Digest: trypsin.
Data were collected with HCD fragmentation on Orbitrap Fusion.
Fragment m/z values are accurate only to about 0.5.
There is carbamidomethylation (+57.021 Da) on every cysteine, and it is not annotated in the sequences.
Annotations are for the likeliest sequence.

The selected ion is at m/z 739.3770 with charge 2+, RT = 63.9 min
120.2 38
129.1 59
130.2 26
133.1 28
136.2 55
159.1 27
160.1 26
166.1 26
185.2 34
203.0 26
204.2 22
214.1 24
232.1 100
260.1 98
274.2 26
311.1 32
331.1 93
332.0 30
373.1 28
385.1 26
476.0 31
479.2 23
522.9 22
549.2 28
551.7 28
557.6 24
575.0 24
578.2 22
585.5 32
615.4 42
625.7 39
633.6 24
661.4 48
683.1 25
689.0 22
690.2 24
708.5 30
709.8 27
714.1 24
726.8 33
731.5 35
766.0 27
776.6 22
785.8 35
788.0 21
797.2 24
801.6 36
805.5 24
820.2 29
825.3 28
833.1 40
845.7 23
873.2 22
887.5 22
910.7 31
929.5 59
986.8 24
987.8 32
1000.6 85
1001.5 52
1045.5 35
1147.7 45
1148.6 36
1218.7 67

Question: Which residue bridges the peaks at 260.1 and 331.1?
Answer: The observed gap, 71.0, agrees with the residue mass of alanine (A), 71.0.

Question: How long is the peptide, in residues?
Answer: Residues: 13.

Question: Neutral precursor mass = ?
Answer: From (m/z − 1.00728) × 2 we get 1476.739 Da.

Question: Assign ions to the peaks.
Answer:
ion	m/z
F immonium	120.2
a1	133.1
a2	232.1
b2	260.1
y2	274.2
b3	331.1
b5	549.2
y7	801.6
y8	929.5
y9	1000.6
y9 13C	1001.5
y10	1147.7
y10 13C	1148.6
y11	1218.7

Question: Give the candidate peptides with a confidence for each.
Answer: {"CVAFAQDEGLIVR": "firm"}

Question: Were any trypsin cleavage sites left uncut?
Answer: The peptide contains none.